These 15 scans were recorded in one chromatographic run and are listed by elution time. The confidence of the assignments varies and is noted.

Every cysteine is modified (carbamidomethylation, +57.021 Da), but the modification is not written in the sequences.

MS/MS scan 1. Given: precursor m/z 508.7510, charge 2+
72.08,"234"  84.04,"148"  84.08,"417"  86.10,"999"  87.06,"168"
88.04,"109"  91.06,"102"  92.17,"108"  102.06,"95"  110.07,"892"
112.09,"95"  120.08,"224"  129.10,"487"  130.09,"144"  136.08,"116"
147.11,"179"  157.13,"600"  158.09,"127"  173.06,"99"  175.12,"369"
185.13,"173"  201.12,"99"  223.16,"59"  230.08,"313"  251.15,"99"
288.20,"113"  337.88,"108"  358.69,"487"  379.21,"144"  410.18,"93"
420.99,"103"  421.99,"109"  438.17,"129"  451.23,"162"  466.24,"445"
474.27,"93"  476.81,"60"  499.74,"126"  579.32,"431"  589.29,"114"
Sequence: DGGAHLSGFR [99%]
PTMs: none | From protein: DNA gyrase subunit B (gyrB, B6EP49) | Position in protein: 279-288
Annotated peaks: 175.12 y1; 379.21 y3; 466.24 y4; 579.32 y5; 358.69 y6^2+; 451.23 y9^2+; 173.06 b2; 230.08 b3; 438.17 b5; 158.09 y1-NH3; 88.04 a1; 410.18 a5; 499.74 precursor-H2O^2+; 201.12 int LS; 223.16 int HL-CO; 251.15 int HL; 86.10 L/I immonium; 110.07 H immonium; 112.09 R-NH3 immonium; 120.08 F immonium

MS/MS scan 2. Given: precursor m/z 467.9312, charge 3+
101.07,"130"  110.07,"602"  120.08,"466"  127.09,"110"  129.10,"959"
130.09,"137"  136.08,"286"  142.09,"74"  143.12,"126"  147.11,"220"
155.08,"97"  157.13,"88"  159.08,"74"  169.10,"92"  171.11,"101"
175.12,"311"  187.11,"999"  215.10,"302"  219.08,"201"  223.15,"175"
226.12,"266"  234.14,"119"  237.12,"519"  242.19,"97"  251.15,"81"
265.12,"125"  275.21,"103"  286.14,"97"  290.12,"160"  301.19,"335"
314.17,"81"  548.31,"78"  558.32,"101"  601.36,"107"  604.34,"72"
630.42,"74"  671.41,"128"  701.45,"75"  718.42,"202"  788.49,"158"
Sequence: M(ox)AAPQVSAEILKK [90%]
PTMs: oxidation on M1 | From protein: Chaperone protein DnaK (dnaK, B6EKA1) | Position in protein: 109-121
Annotated peaks: 147.11 y1; 275.21 y2; 630.42 y5; 701.45 y6; 788.49 y7; 219.08 b2; 290.12 b3; 129.10 y1-H2O; 130.09 y1-NH3; 155.08 b2-CH4SO; 226.12 b3-CH4SO; 101.07 Q immonium

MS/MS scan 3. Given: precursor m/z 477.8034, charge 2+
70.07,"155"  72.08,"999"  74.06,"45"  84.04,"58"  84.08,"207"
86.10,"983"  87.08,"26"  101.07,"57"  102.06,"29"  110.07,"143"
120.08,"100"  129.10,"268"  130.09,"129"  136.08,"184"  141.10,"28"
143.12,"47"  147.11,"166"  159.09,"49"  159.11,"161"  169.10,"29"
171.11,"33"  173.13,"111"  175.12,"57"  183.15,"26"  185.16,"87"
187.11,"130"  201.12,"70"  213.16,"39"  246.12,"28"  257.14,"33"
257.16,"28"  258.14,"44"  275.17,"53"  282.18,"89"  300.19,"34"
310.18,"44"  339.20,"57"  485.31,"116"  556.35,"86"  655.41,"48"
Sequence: VSIVAPIQK [99%]
PTMs: none | From protein: N-acetylmuramoyl-L-alanine amidase (amiB, B6EMR0) | Position in protein: 526-534
Annotated peaks: 147.11 y1; 275.17 y2; 485.31 y4; 556.35 y5; 655.41 y6; 187.11 b2; 300.19 b3; 129.10 y1-H2O; 130.09 y1-NH3; 257.16 y2-H2O; 258.14 y2-NH3; 169.10 b2-H2O; 282.18 b3-H2O; 159.11 a2; 143.12 int VA-CO; 171.11 int VA; 173.13 int SI-CO; 185.16 int IV-CO; 201.12 int SI; 213.16 int IV; 339.20 int PIQ; 70.07 P immonium; 72.08 V immonium; 84.04 Q-NH3 immonium; 84.08 K-NH3 immonium; 86.10 L/I immonium; 101.07 Q immonium

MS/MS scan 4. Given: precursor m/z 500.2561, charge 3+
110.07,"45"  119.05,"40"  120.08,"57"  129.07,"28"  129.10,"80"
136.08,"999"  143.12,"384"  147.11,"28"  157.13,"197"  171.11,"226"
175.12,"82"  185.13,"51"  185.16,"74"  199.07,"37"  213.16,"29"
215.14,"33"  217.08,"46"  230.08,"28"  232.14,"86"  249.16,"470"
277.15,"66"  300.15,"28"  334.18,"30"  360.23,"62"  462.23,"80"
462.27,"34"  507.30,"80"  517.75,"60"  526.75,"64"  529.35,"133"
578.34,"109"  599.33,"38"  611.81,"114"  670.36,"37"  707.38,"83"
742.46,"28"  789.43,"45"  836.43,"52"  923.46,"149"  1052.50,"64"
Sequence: YLGLESEEAFKGR [99%]
PTMs: none | From protein: Thioredoxin reductase (trxB, B6ENM9) | Position in protein: 119-131
Annotated peaks: 175.12 y1; 232.14 y2; 360.23 y3; 507.30 y4; 578.34 y5; 707.38 y6; 836.43 y7; 923.46 y8; 462.23 y8^2+; 1052.50 y9; 526.75 y9^2+; 611.81 y11^2+; 277.15 b2; 334.18 b3; 517.75 y9-H2O^2+; 249.16 a2; 143.12 int LG-CO; 171.11 int LG; 199.07 int ES-H2O; 217.08 int ES; 300.15 int GLE; 120.08 F immonium; 136.08 Y immonium

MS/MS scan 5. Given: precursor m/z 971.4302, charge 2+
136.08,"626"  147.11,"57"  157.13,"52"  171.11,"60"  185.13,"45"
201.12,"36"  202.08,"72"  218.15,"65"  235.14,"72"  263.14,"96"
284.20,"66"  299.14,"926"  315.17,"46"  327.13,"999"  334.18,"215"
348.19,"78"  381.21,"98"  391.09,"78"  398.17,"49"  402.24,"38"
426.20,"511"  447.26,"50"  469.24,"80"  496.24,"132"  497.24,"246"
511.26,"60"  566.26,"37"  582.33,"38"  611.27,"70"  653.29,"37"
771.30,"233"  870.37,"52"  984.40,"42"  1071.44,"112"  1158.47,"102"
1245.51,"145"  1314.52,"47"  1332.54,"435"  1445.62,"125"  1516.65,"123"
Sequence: YYVAISSSSNVCDDYAK [99%]
PTMs: only the fixed ones | From protein: Putative exported protein (VSAL_I0032, B6ENY5) | Position in protein: 113-129
Annotated peaks: 147.11 y1; 218.15 y2; 381.21 y3; 496.24 y4; 611.27 y5; 771.30 y6; 870.37 y7; 984.40 y8; 1071.44 y9; 1158.47 y10; 1245.51 y11; 1332.54 y12; 1445.62 y13; 1516.65 y14; 327.13 b2; 426.20 b3; 497.24 b4; 201.12 y2-NH3; 1314.52 y12-H2O; 299.14 a2; 469.24 a4; 157.13 int AI-CO; 171.11 int VA; 185.13 int AI; 202.08 int SN; 235.14 int YV-CO; 263.14 int YV; 284.20 int VAI; 334.18 int YVA; 391.09 int CDD; 447.26 int YVAI; 136.08 Y immonium

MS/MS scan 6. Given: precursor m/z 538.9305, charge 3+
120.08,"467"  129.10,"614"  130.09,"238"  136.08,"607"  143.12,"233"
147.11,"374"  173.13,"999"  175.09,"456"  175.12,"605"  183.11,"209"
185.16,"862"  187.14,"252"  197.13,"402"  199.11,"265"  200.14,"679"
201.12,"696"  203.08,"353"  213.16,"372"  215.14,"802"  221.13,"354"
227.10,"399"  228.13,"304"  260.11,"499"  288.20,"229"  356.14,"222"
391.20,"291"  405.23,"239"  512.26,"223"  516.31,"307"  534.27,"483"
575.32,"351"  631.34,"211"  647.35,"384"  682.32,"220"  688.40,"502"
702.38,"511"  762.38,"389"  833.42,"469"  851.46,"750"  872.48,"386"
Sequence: VLSITPEESAM(ox)FM(ox)K [60%]
Annotated peaks: 147.11 y1; 213.16 b2; 129.10 y1-H2O; 130.09 y1-NH3; 682.32 y6-CH4SO; 851.46 b8-H2O; 185.16 a2; 120.08 F immonium
Likely interfering peptide: MAGLADVEIR, 2+, precursor 537.78. Ions: 175.12 y1; 203.08 b2; 260.11 b3; 288.20 y2; 516.31 y4; 631.34 y5; 702.38 y6; 872.48 y8

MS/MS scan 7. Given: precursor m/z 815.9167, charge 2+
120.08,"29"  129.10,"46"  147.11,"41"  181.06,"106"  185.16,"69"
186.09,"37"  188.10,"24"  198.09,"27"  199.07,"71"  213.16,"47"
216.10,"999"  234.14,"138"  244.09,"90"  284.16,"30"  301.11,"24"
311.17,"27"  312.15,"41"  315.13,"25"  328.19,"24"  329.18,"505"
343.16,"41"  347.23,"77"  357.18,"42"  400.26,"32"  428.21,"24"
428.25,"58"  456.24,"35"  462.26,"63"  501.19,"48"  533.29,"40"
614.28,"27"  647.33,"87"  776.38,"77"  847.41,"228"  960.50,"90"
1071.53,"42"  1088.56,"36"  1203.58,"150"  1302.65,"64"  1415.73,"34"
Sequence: SQLVDQIAENADISK [99%]
PTMs: none | From protein: DNA-binding protein HU-beta (hupB, B6EHK7) | Position in protein: 12-26
Annotated peaks: 147.11 y1; 234.14 y2; 347.23 y3; 462.26 y4; 533.29 y5; 647.33 y6; 776.38 y7; 847.41 y8; 960.50 y9; 1088.56 y10; 1203.58 y11; 1302.65 y12; 1415.73 y13; 216.10 b2; 329.18 b3; 428.25 b4; 129.10 y1-H2O; 1071.53 y10-NH3; 198.09 b2-H2O; 199.07 b2-NH3; 311.17 b3-H2O; 312.15 b3-NH3; 188.10 a2; 400.26 a4; 185.16 int LV-CO; 186.09 int NA; 213.16 int LV; 244.09 int DQ; 301.11 int NAD; 315.13 int AEN; 328.19 int LVD; 343.16 int VDQ; 357.18 int DQI; 428.21 int DQIA; 456.24 int QLVD

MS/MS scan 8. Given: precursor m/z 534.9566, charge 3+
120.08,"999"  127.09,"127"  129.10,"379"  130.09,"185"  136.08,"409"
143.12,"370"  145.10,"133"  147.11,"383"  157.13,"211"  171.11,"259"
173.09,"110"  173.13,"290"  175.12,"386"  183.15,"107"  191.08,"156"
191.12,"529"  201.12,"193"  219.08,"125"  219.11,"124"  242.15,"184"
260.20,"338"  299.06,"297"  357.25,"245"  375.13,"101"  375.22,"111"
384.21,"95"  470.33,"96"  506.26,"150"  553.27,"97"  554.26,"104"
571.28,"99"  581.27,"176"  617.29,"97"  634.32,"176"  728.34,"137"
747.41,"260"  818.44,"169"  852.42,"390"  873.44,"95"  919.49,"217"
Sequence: VAGTNAGITALQMDIK [99%]
PTMs: none | From protein: Polyribonucleotide nucleotidyltransferase (pnp, B6ENE6) | Position in protein: 496-511
Annotated peaks: 147.11 y1; 260.20 y2; 375.22 y3; 506.26 y4; 634.32 y5; 747.41 y6; 818.44 y7; 919.49 y8; 171.11 b2; 571.28 b7; 129.10 y1-H2O; 130.09 y1-NH3; 617.29 y5-NH3; 553.27 b7-H2O; 554.26 b7-NH3; 143.12 a2; 242.15 int AGI; 375.13 int QMD

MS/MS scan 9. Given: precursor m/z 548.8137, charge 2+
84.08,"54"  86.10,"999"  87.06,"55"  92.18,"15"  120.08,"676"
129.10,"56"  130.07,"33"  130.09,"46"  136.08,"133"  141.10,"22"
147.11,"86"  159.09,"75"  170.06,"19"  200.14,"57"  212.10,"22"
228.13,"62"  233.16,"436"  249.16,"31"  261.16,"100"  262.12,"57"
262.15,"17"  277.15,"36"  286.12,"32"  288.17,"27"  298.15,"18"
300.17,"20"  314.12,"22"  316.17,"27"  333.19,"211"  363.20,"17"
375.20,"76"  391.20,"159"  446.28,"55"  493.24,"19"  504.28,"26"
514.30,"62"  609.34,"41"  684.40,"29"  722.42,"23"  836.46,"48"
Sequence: LFNLYIWK [99%]
PTMs: none | From protein: Tyrosine--tRNA ligase (tyrS, B6EHW3) | Position in protein: 419-426
Annotated peaks: 147.11 y1; 333.19 y2; 446.28 y3; 609.34 y4; 722.42 y5; 836.46 y6; 261.16 b2; 375.20 b3; 129.10 y1-H2O; 130.09 y1-NH3; 316.17 y2-NH3; 233.16 a2; 200.14 int NL-CO; 228.13 int NL; 249.16 int LY-CO; 262.12 int FN; 277.15 int LY; 300.17 int IW; 391.20 int NLY; 504.28 int NLYI; 84.08 K-NH3 immonium; 86.10 L/I immonium; 87.06 N immonium; 120.08 F immonium; 136.08 Y immonium; 159.09 W immonium

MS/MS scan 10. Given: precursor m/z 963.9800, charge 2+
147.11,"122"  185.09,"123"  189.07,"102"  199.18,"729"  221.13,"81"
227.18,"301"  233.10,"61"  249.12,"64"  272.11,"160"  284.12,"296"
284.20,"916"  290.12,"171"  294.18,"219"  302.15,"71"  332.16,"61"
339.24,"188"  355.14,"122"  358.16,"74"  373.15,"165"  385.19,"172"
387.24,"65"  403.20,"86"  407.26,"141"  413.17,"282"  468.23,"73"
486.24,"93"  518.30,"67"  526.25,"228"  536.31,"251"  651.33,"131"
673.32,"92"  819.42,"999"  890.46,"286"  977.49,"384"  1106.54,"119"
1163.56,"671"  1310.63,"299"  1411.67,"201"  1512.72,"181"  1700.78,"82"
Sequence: IIGMTTFGESAPADELFK [99%]
PTMs: none | From protein: Transketolase (tktA, B6EMW0) | Position in protein: 630-647
Annotated peaks: 147.11 y1; 294.18 y2; 407.26 y3; 536.31 y4; 651.33 y5; 819.42 y7; 890.46 y8; 977.49 y9; 1106.54 y10; 1163.56 y11; 1310.63 y12; 1411.67 y13; 1512.72 y14; 1700.78 y16; 227.18 b2; 284.20 b3; 518.30 y4-H2O; 199.18 a2; 189.07 int GM; 221.13 int TF-CO; 233.10 int MT; 249.12 int TF; 272.11 int GMT-H2O; 284.12 int PAD; 290.12 int GMT; 302.15 int IGM; 358.16 int DEL; 403.20 int IGMT; 413.17 int PADE; 526.25 int PADEL; 673.32 int PADELF

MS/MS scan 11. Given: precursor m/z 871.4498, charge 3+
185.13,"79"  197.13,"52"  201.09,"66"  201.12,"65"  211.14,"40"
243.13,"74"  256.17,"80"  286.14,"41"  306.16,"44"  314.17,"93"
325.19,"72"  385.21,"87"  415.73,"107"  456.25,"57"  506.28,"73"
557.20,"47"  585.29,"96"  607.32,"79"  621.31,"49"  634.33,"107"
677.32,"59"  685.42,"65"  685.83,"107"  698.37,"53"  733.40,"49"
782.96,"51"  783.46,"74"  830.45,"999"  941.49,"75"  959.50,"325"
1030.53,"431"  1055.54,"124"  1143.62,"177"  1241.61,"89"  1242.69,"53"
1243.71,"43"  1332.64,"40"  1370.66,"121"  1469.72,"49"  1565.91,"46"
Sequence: AALEAELDKNWEVLAEPVQTVMR [99%]
PTMs: none | From protein: Adenylosuccinate lyase (purB, B6EIL0) | Position in protein: 373-395
Annotated peaks: 306.16 y2; 506.28 y4; 634.33 y5; 733.40 y6; 830.45 y7; 415.73 y7^2+; 959.50 y8; 1030.53 y9; 1143.62 y10; 1242.69 y11; 256.17 b3; 385.21 b4; 456.25 b5; 585.29 b6; 698.37 b7; 941.49 b9; 1055.54 b10; 1241.61 b11; 621.31 b11^2+; 1370.66 b12; 685.83 b12^2+; 1469.72 b13; 677.32 b12-NH3^2+; 185.13 int AL; 197.13 int PV; 201.09 int EA; 201.12 int TV; 243.13 int LE; 314.17 int ALE; 325.19 int PVQ

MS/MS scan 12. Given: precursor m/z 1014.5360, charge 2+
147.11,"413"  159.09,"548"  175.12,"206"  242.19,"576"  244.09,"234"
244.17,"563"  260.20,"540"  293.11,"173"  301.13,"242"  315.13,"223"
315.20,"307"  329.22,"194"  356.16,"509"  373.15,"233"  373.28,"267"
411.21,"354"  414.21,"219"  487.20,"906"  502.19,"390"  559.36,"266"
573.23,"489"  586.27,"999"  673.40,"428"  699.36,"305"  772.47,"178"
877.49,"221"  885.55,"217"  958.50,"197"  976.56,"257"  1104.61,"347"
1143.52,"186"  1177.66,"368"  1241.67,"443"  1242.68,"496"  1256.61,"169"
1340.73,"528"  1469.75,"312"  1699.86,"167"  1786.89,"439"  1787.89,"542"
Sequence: IKSTEEYYELVNWLLK [99%]
PTMs: none | From protein: Thiol:disulfide interchange protein (dsbA, B6ENZ4) | Position in protein: 191-206
Annotated peaks: 147.11 y1; 260.20 y2; 373.28 y3; 559.36 y4; 673.40 y5; 772.47 y6; 885.55 y7; 1177.66 y9; 1340.73 y10; 1699.86 y13; 1786.89 y14; 242.19 b2; 329.22 b3; 1143.52 b9; 1256.61 b10; 414.21 int NWL; 159.09 W immonium; 1787.89 y14 isotope

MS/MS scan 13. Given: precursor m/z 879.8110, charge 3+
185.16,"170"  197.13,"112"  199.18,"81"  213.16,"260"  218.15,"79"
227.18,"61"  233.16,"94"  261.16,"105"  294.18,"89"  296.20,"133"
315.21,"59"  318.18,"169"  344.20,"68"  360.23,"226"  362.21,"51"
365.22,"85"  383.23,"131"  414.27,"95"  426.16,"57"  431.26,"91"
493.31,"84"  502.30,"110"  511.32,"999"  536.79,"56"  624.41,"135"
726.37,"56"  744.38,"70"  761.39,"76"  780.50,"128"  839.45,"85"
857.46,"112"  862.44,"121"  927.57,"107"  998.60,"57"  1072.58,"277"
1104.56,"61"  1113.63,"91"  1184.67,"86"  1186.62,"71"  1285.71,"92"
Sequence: LLTEETGIPVVVAENPLTCVALGGGK [90%]
PTMs: only the fixed ones | From protein: Cell shape-determining protein MreB (mreB, B6EM87) | Position in protein: 306-331
Annotated peaks: 318.18 y4; 431.26 y5; 502.30 y6; 761.39 y8; 862.44 y9; 1072.58 y11; 536.79 y11^2+; 1186.62 y12; 227.18 b2; 744.38 b7; 857.46 b8; 726.37 b7-H2O; 839.45 b8-H2O; 199.18 a2; 296.20 int PVV
Likely interfering peptide: VIFLTADAFGVLPPVAK, 2+, precursor 879.51. Ions: 213.16 b2; 218.15 y2; 360.23 b3; 414.27 y4; 511.32 y5; 624.41 y6; 780.50 y8; 927.57 y9; 998.60 y10; 1113.63 y11; 1184.67 y12; 1285.71 y13

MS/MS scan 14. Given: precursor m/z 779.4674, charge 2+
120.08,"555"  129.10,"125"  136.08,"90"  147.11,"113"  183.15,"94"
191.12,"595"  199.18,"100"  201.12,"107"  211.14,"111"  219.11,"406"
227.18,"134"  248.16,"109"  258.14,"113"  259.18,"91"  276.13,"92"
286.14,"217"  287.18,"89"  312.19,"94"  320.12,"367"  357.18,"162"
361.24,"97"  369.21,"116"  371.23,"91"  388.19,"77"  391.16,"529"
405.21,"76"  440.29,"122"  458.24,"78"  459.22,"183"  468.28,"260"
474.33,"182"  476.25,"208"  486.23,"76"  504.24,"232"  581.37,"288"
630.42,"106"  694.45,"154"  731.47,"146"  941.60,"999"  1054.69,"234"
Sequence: AFGDILPLTGVILTK [99%]
PTMs: none | From protein: Signal recognition particle protein (ffh, B6EGB8) | Position in protein: 235-249
Annotated peaks: 147.11 y1; 248.16 y2; 361.24 y3; 474.33 y4; 630.42 y6; 731.47 y7; 941.60 y9; 1054.69 y10; 219.11 b2; 276.13 b3; 391.16 b4; 504.24 b5; 129.10 y1-H2O; 486.23 b5-H2O; 191.12 a2; 476.25 a5; 183.15 int LP-CO; 199.18 int IL-CO; 211.14 int LP; 227.18 int IL; 258.14 int TGV; 286.14 int GDI; 312.19 int PLT; 320.12 int FGD; 369.21 int PLTG; 371.23 int LTGV; 468.28 int PLTGV; 581.37 int PLTGVI; 120.08 F immonium

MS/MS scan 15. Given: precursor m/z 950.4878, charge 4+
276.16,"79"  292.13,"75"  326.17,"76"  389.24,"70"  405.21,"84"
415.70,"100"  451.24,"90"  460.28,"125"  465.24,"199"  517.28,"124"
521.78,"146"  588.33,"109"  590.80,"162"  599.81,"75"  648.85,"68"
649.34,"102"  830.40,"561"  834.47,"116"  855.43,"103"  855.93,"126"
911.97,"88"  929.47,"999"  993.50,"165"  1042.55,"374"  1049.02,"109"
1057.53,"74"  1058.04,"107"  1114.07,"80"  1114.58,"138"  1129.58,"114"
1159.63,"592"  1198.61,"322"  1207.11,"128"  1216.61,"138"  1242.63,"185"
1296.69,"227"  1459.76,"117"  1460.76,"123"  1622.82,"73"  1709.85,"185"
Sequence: TTIRNEDVISSVADALQYISYYHPLDFVQALEK [99%]
PTMs: none | From protein: Fumarate hydratase class I (VSAL_I1347, B6EKE8) | Position in protein: 14-46
Annotated peaks: 276.16 y2; 389.24 y3; 460.28 y4; 588.33 y5; 834.47 y7; 1159.63 y10; 1296.69 y11; 648.85 y11^2+; 1459.76 y12; 1622.82 y13; 1709.85 y14; 855.43 y14^2+; 911.97 y15^2+; 993.50 y16^2+; 1057.53 y17^2+; 1114.07 y18^2+; 1207.11 y20^2+; 1242.63 y21^2+; 830.40 b7; 415.70 b7^2+; 929.47 b8; 465.24 b8^2+; 1042.55 b9; 521.78 b9^2+; 1129.58 b10; 1216.61 b11; 1049.02 y17-NH3^2+; 1198.61 b11-H2O; 599.81 b11-H2O^2+; 649.34 b12-H2O^2+; 292.13 int QY; 326.17 int PLD; 405.21 int LQY; 855.93 y14^2+ isotope; 1058.04 y17^2+ isotope; 1114.58 y18^2+ isotope; 1460.76 y12 isotope

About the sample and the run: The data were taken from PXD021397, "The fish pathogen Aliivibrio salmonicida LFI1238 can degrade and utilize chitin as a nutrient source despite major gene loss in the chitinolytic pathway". The analysed material came from Aliivibrio salmonicida LFI1238. Conditions of this sample: strain: LFI1238; medium: minimal medium with 1% beta-chitin as sole carbon source; time: mid-exponential phase. Proteins were subjected to digestion with trypsin. Note that the data were acquired on Q Exactive with HCD fragmentation.